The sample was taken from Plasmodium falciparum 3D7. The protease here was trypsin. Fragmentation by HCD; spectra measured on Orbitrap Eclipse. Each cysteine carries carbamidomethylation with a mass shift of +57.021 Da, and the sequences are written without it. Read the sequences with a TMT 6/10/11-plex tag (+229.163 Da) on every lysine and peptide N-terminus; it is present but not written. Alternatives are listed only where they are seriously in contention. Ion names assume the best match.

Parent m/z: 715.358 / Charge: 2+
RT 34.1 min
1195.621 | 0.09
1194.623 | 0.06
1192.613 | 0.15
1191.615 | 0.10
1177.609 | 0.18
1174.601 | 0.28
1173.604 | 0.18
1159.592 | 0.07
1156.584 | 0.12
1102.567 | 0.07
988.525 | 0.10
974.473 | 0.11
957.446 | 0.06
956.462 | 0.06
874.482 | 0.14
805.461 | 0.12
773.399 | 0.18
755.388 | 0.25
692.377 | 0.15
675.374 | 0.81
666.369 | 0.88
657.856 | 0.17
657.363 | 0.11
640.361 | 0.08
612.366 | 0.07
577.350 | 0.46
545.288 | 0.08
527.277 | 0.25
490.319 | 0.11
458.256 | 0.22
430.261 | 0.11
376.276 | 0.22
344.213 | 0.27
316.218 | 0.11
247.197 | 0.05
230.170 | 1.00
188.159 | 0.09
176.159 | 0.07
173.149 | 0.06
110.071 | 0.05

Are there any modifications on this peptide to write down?
Yes, phosphorylation on S3.

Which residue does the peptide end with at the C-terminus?
K = lysine.

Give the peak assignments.
376.28  y1
490.32  y2
577.35  y3
692.38  y4
805.46  y5
344.21  b1
458.26  b2
874.48  y6-H3PO4
988.53  y7-H3PO4
527.28  b3-H3PO4
640.36  b4-H3PO4
755.39  b5-H3PO4
956.46  b7-H3PO4
316.22  a1
430.26  a2
666.37  precursor-H3PO4 2+
230.17  whole tag

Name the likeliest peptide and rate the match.
NNS(ph)LDSNK - 99%

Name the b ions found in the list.
b1 and b2.

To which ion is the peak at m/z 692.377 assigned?
The peak at m/z 692.377 is y4: the last 4 residues (DSNK), charge 1+.

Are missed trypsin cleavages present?
There are none.

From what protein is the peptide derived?
Polyubiquitin binding protein, putative (PF3D7_1363400, A0A5K1K8W0), residues 242 to 249.